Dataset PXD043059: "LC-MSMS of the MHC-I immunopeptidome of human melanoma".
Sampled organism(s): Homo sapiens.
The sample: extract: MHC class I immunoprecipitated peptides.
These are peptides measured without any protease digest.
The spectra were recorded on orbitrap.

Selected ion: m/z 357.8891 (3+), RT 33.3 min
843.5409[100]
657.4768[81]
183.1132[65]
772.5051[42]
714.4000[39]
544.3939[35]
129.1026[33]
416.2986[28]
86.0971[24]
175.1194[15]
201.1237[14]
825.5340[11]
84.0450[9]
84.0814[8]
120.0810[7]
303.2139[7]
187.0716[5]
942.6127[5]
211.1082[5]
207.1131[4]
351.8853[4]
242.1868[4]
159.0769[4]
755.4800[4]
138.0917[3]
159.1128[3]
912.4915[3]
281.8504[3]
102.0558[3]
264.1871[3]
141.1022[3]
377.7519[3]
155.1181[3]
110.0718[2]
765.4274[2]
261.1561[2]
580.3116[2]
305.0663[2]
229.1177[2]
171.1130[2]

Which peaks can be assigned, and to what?
y1 175.1194
y2 303.2139
y3 416.2986
y4 544.3939
y5 657.4768
y6 772.5051
y7 843.5409
y7 3+ 281.8504
y8 942.6127
b2 229.1177
y4-NH3 2+ 264.1871
y6-NH3 755.4800
y6-H2O 2+ 377.7519
y7-H2O 825.5340
b2-H2O 211.1082
a1 102.0558
a2 201.1237
parent-H2O 3+ 351.8853
internal AD-CO 159.0769
internal VA 171.1130
internal AD 187.0716
internal LK 242.1868
immonium E-H2O 84.0450
immonium K-NH3 84.0814
immonium L/I 86.0971

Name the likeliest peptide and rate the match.
1) EVADLKIKR - high, 99%